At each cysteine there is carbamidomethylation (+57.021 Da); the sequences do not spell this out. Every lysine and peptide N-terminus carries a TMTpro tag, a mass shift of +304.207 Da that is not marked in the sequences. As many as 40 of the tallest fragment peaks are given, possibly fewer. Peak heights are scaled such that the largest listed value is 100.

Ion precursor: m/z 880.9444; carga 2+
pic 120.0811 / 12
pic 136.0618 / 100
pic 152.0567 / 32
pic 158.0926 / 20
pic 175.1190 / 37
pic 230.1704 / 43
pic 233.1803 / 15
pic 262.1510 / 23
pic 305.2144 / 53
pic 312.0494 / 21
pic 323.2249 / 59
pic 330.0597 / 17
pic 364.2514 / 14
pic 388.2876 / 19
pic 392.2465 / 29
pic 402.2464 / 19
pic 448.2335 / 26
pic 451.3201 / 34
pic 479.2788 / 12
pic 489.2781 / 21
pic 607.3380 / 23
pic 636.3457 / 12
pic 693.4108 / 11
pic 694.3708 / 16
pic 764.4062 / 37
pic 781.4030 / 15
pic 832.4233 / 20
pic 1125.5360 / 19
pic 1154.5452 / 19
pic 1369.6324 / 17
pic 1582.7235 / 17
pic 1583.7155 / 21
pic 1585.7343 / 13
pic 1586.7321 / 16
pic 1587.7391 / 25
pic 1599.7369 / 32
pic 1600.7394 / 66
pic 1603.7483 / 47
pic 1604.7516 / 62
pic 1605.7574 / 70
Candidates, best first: {"SSQSSSQ(+0.98)QFSGIGR": "85%", "SSQSSSQQ(+0.98)FSGIGR": "10%"}
Same sequence; the site is what is uncertain.
Elemental formula: C66[13C]7H118N20[15N]2O28; Error: +4.6 ppm; Backbone bonds with an ion: 10 of 13; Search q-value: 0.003; From protein: Probable ATP-dependent RNA helicase DDX17 (Ddx17, Q501J6); Protein positions: 592-605; Organism: Mus musculus; Order not shown by the fragments: S6-Q7, G11-G13
Fragment assignments, taking the likeliest candidate: 175.12 [y1], 402.25 [y4], 489.28 [y5], 636.35 [y6], 764.41 [y7], 1154.55 [y11], 1369.63 [y13], 392.25 [b1], 479.28 [b2], 607.34 [b3], 694.37 [b4], 781.40 [b5], 1125.54 [b8], 158.09 [y1-NH3], 364.25 [a1], 120.08 [imm F], 305.21 [intact tag]

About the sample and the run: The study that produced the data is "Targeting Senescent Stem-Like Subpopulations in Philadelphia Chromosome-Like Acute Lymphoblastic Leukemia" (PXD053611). In terms of species, the sample is from Mus musculus. The study looks for mechanisms of therapeutic escape in CRLF2-rearranged Ph-like acute lymphoblastic leukemia patient-derived xenografts treated in vivo with the JAK inhibitor ruxolitinib. Leukemia cells harvested at five treatment timepoints from two xenograft models were combined in one TMT16 phosphoproteomics pool. The pool was fractionated, and each run is one fraction. The sample: run type: fraction series; material: leukemia cells from xenograft; health: CRLF2-rearranged Ph-like B-cell acute lymphoblastic leukemia; treatment: ruxolitinib in vivo; extract: TiO2 phosphopeptide enrichment; mixed channels: ruxolitinib 0, 3, 7, 28, 56 days in two xenograft models; fraction: 11. The sample was digested using trypsin. Instrument: Q Exactive HF; fragmentation: HCD.